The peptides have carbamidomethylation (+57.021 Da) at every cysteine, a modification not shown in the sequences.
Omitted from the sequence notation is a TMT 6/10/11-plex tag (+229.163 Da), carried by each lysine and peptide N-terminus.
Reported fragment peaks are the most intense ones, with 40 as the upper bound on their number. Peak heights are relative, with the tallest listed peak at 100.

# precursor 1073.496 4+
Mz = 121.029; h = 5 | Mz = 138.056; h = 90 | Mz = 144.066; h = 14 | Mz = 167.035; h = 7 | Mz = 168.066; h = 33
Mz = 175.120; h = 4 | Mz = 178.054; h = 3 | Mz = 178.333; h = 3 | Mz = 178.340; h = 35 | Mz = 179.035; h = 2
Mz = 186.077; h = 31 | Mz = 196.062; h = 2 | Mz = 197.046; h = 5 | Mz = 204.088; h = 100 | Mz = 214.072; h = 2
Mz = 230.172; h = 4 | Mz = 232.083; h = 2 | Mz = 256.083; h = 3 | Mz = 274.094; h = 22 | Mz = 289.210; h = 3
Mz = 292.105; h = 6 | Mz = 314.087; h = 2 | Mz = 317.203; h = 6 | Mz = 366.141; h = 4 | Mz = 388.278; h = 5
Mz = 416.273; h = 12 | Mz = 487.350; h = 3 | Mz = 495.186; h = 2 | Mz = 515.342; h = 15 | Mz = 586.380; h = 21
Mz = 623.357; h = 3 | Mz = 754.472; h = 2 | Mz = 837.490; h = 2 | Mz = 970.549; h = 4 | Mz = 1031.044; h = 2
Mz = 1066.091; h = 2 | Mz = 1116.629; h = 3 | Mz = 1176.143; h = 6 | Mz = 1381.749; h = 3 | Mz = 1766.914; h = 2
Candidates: no reliable match

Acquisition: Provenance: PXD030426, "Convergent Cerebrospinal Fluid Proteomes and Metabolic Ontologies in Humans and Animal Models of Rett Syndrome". Species in the dataset: Homo sapiens and Rattus norvegicus. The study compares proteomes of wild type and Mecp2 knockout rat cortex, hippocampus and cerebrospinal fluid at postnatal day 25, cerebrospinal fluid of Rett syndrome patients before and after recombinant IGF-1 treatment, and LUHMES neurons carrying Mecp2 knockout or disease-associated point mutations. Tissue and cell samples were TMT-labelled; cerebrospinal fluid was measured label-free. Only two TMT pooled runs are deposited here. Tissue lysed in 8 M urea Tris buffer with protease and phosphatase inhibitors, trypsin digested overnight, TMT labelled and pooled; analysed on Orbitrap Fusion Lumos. Proteins were digested with trypsin. The mass spectrometer used was Orbitrap Fusion Lumos, with HCD as the fragmentation method.